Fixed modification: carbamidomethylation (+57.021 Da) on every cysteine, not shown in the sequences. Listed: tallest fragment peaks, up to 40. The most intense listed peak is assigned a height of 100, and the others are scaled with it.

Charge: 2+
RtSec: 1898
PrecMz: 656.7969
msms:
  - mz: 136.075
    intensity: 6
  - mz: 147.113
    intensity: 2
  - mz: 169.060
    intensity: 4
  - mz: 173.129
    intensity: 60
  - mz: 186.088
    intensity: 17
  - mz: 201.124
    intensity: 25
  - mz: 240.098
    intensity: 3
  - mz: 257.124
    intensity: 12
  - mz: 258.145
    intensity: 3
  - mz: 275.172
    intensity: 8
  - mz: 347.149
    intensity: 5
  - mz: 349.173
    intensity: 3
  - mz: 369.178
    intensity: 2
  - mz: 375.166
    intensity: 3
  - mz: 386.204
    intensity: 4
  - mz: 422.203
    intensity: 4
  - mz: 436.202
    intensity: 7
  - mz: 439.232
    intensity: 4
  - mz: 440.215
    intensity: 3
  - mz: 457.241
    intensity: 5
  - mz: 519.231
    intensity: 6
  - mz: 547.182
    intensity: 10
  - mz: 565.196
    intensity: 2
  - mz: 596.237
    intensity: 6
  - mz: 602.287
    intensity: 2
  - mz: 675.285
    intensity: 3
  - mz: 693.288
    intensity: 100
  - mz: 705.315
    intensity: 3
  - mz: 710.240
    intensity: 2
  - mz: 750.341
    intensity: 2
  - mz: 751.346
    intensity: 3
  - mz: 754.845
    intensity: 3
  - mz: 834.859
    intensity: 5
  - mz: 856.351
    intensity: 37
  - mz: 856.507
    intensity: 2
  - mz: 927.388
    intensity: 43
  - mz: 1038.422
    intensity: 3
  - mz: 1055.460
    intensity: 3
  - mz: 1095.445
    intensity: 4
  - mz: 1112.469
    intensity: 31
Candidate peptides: {"SLGQAYPCSSDK": "99%"}
Mods: only the fixed ones; Molecular formula: C54H85N15O21S; Theoretical neutral mass: 1311.5765 Da; Precursor mass error: +2.1 ppm; Cleavages seen: 9 of 11; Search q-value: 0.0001; Source protein: Dickkopf-related protein 2 (Dkk2, Q9QYZ8); Residues: 71-82; Observed mass: 1311.579 Da
Fragment assignments: {"693.288": "y6", "173.129": "a2", "927.388": "y8", "856.351": "y7", "1112.469": "y10", "201.124": "b2", "186.088": "int(GQ)", "257.124": "int(GQA)", "547.182": "int(PCSSD)", "436.202": "y4", "596.237": "y5", "136.075": "Y immonium", "457.241": "b5", "347.149": "y6²⁺", "439.232": "b5-H2O", "386.204": "b4", "1095.445": "y10-NH3", "258.145": "b3", "349.173": "y3", "1038.422": "y9-NH3", "440.215": "b5-NH3", "147.113": "y1", "369.178": "b4-NH3"}

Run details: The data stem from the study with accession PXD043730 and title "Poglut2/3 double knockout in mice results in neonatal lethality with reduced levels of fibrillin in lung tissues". Taxonomy: Mus musculus. Enzyme used for proteolysis: trypsin. Mass spectrometer Q Exactive, fragmentation HCD.